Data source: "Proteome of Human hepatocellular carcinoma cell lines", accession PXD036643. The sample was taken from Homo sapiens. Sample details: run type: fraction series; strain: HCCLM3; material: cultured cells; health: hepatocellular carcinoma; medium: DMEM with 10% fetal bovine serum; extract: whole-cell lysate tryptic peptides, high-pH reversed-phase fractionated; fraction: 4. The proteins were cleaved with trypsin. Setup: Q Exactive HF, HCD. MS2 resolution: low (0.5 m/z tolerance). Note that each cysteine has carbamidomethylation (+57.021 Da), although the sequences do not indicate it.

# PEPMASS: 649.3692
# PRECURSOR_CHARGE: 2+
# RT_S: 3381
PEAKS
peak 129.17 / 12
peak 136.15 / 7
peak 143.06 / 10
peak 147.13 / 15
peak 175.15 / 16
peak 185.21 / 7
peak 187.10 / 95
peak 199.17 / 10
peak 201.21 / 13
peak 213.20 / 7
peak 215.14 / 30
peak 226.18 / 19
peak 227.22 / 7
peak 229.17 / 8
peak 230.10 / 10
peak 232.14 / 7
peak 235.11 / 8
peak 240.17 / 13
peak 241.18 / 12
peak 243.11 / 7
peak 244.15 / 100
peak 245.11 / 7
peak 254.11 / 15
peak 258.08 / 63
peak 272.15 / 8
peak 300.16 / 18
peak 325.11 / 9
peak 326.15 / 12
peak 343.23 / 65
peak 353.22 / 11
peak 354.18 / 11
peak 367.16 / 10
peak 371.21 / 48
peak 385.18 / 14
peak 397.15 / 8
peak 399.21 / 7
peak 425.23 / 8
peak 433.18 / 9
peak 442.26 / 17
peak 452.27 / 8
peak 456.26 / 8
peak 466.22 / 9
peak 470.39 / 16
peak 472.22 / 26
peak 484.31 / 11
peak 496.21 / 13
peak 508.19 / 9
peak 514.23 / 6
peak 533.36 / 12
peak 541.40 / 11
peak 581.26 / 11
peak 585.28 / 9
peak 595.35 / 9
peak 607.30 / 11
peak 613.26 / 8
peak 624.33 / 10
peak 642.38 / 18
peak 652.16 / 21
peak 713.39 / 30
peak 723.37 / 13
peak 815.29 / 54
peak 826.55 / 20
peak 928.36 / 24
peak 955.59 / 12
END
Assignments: y2-H2O at 185.21; b2 at 201.21; a3 at 244.15; b3-H2O at 254.11; b3 at 272.15; y3 at 300.16; b4-H2O at 325.11; b4 at 343.23; y4-H2O at 353.22; y4 at 371.21; y5-H2O at 466.22; b5 at 472.22; y5 at 484.31; b6 or y6 at 585.28; y7 or b7 at 713.39; y8 at 826.55; y9 at 955.59
Peptide: VTAAELQTLAPAI
Conf.: almost certain, 99%
Modifications: none
Elemental formula: C58H100N14O19
Calculated mass: 1296.7289 Da
Error: -3.9 ppm
Cleavages seen: 7 of 12
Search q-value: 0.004
Species: Homo sapiens
Observed mass: 1296.724 Da
Cleavage: one end was not made by the enzyme
Stretches of unproven order: V1-T2, L6-T8, P11-I13